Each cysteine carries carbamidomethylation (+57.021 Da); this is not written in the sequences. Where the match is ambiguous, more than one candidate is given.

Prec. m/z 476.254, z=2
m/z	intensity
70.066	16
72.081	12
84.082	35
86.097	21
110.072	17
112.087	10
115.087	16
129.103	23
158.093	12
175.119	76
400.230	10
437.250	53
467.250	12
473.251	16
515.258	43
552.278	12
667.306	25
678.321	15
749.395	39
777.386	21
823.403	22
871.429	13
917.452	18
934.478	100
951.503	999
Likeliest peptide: KRDDYVR
How sure: firm, 99%
Molecular formula: C40H66N14O13; Intensity explained: 85%; Bonds covered: 6 of 6; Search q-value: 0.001; Protein match: tRNA/rRNA methyltransferase (HWQ14_10905, A0A7H8UEB8); Location: 73-79; Order not fixed by the main ion series: none
Peak identities: 175.119 (y1) | 437.250 (y3) | 552.278 (y4) | 667.306 (y5) | 823.403 (y6) | 400.230 (b3) | 515.258 (b4) | 678.321 (b5) | 777.386 (b6) | 158.093 (y1-NH3) | 749.395 (a6) | 467.250 (p-H2O++) | 951.503 (p) | 72.081 (V immonium) | 84.082 (K-NH3 immonium) | 112.087 (R-NH3 immonium)

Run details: Material from Enterobacter cloacae was analysed. Digestion protease: trypsin. Tandem mass spectra were obtained on Q Exactive Plus. Fragment m/z values are singly charged equivalents where a charge could be assigned, and as recorded otherwise.